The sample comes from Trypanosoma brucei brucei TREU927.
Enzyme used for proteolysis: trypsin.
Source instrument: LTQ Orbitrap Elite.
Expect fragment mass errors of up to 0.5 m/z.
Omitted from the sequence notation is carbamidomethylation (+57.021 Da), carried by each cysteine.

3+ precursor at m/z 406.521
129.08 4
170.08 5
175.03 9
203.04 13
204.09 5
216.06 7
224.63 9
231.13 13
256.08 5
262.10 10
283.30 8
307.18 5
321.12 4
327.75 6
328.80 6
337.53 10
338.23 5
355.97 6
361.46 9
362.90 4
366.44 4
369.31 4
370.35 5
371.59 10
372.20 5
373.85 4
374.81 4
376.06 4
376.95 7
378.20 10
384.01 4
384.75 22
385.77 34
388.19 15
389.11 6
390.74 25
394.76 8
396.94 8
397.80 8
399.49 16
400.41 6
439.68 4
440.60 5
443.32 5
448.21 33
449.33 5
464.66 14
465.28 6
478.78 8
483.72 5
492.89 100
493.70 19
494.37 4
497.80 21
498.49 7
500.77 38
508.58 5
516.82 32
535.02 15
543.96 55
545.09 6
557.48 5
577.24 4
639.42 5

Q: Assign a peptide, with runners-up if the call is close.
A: MAHFGPEWSR
Assignment confidence: 99%

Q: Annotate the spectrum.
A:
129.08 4 n/a
170.08 5 n/a
175.03 9 y1
203.04 13 b2
204.09 5 n/a
216.06 7 n/a
224.63 9 y3 2+
231.13 13 n/a
256.08 5 n/a
262.10 10 y2
283.30 8 n/a
307.18 5 n/a
321.12 4 b6 2+
327.75 6 n/a
328.80 6 n/a
337.53 10 y5 2+
338.23 5 n/a
355.97 6 n/a
361.46 9 n/a
362.90 4 n/a
366.44 4 n/a
369.31 4 n/a
370.35 5 n/a
371.59 10 n/a
372.20 5 n/a
373.85 4 n/a
374.81 4 n/a
376.06 4 n/a
376.95 7 n/a
378.20 10 n/a
384.01 4 n/a
384.75 22 n/a
385.77 34 b7 2+
388.19 15 n/a
389.11 6 n/a
390.74 25 n/a
394.76 8 n/a
396.94 8 n/a
397.80 8 n/a
399.49 16 n/a
400.41 6 n/a
439.68 4 y7 2+
440.60 5 n/a
443.32 5 n/a
448.21 33 y3
449.33 5 y3 13C
464.66 14 n/a
465.28 6 n/a
478.78 8 n/a
483.72 5 n/a
492.89 100 n/a
493.70 19 n/a
494.37 4 n/a
497.80 21 n/a
498.49 7 n/a
500.77 38 n/a
508.58 5 n/a
516.82 32 n/a
535.02 15 n/a
543.96 55 y9 2+
545.09 6 n/a
557.48 5 n/a
577.24 4 y4
639.42 5 n/a

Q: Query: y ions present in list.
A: y1, y2, y3, y4, y5, y7 and y9.

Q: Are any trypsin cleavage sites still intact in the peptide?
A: No, none.